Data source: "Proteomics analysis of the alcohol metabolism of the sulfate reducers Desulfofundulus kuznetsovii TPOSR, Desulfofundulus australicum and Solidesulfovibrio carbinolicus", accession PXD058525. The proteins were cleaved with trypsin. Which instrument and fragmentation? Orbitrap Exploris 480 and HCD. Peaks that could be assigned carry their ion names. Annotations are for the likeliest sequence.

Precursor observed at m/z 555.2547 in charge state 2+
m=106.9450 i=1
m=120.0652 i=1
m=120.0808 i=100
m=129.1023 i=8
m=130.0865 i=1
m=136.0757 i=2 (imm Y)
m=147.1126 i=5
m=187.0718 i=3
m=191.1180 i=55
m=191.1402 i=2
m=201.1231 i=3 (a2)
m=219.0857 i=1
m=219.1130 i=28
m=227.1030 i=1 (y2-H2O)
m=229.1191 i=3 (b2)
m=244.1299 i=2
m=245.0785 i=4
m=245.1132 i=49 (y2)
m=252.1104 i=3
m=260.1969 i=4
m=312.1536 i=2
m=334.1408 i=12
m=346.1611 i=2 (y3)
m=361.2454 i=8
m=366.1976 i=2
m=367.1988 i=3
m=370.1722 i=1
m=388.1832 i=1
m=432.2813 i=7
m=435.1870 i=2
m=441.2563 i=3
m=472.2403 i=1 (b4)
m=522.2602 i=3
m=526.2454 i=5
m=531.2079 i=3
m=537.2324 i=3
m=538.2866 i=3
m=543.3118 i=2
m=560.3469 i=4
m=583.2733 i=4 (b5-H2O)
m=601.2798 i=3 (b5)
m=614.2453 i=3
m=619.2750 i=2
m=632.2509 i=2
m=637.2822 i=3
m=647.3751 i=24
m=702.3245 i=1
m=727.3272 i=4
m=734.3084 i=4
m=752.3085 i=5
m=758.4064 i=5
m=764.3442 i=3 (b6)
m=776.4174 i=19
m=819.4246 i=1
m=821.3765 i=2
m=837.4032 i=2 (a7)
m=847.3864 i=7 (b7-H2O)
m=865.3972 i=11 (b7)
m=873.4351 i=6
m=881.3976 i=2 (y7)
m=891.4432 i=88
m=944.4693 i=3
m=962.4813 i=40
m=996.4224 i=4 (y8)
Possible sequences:
1) IDDKEYTPE: confident
Mods: none
Molecular formula: C48H72N10O20
Theoretical neutral mass: 1108.4924 Da
Explained intensity: 16%
Bonds covered: 6 of 8
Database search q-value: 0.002
Specificity: one end was not made by the enzyme